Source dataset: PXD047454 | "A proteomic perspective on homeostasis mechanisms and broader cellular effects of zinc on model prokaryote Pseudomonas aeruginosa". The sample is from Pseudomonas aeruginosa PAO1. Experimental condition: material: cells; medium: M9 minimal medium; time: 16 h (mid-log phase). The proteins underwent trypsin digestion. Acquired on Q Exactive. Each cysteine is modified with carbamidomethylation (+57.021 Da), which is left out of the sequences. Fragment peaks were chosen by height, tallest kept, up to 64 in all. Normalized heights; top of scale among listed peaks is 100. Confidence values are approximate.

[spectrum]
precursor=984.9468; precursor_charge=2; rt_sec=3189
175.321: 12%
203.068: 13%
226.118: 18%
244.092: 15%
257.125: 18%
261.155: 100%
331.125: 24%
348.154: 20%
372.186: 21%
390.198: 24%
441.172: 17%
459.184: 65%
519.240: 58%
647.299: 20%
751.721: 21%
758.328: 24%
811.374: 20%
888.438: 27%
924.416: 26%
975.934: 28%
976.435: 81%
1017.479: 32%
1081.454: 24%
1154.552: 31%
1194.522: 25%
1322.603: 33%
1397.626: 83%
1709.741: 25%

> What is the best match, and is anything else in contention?
- SDQQLDQHELQQEENK (very high)

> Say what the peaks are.
261.155 y2
390.198 y3
519.240 y4
647.299 y5
888.438 y7
1017.479 y8
1154.552 y9
1397.626 y11
203.068 b2
331.125 b3
459.184 b4
1081.454 b9
1322.603 b11
372.186 y3-H2O
758.328 y6-NH3
811.374 y13-NH3^2
441.172 b4-H2O
975.934 p-H2O^2
976.435 p-NH3^2
244.092 int(DQ)
257.125 int(QQ)

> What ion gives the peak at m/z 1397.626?
The signal at m/z 1397.626 corresponds to y11, namely the last 11 residues (DQHELQQEENK), charge 1+.

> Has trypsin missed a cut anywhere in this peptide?
Missed sites: 0.

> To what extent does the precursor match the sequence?
Calculated m/z 984.9483 implies an error of -1.5 ppm.

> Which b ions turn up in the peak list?
b2, b3, b4, b9 and b11.